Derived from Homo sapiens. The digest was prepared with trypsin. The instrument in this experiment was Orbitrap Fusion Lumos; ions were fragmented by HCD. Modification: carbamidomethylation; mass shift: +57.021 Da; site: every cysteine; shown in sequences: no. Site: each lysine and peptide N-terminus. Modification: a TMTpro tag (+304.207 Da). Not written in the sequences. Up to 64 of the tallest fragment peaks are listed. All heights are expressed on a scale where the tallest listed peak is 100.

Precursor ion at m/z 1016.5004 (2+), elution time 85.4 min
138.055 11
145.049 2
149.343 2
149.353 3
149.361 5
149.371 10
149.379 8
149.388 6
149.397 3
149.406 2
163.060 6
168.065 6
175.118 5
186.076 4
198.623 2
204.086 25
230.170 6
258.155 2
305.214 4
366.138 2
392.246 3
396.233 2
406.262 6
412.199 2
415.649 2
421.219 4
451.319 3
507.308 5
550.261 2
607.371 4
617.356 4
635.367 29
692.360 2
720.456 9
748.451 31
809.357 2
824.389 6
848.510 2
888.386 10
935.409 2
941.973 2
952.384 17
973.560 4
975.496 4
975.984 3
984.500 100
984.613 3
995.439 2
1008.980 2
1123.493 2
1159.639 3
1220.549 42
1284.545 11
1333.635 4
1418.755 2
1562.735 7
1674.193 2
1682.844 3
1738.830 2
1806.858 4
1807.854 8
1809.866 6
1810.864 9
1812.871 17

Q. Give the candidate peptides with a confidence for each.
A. TTQIPQWCVEYM(+15.99)R
Estimated confidence: confident, 99%
Other possibilities: none in contention

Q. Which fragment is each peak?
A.
175.118: y1
258.155: y2-CH4SO
305.214: intact tag
406.262: b1
412.199: internal PQW
421.219: y3-CH4SO
507.308: b2
550.261: y4-CH4SO
607.371: a3
617.356: b3-H2O
635.367: b3
720.456: a4
748.451: b4
809.357: y6-CH4SO
973.560: b6
984.500: p-CH4SO²⁺
995.439: y7-CH4SO
1123.493: y8-CH4SO
1159.639: b7
1220.549: y9-CH4SO
1284.545: y9
1333.635: y10-CH4SO
1562.735: y12-CH4SO

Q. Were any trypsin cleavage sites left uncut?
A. Missed cleavages: none.

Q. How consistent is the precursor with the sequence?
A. Taking 1016.5012 as the calculated m/z, the error equals -0.8 ppm.